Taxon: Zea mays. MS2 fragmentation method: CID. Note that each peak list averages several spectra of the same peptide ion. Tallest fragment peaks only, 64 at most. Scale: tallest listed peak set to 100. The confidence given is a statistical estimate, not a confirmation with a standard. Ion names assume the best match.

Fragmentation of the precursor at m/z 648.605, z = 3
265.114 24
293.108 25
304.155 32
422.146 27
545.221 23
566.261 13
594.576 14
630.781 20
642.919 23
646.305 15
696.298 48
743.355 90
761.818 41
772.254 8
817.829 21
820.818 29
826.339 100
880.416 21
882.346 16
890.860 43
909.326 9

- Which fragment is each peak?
  y(2) (304.155), y(6) (646.305), y(7) (743.355), y(8) (880.416), y(10)++ (566.261), y(11)++ (630.781), y(12)++ (696.298), y(13)++ (761.818), y(14)++ (826.339), y(15)++ (890.860), b(2) (293.108), b(3) (422.146), b(14)++ (820.818), y(14)-NH3++ (817.829), y(15)-NH3++ (882.346), a(2) (265.114), p-NH3+++ (642.919)

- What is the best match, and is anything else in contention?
  YEEMMENHHPGLGDER
ID confidence: very strong, 99%
Could also be: nothing close

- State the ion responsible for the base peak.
  m/z 826.339 corresponds to y(14)++, i.e. the last 14 residues (EMMENHHPGLGDER), charge 2+.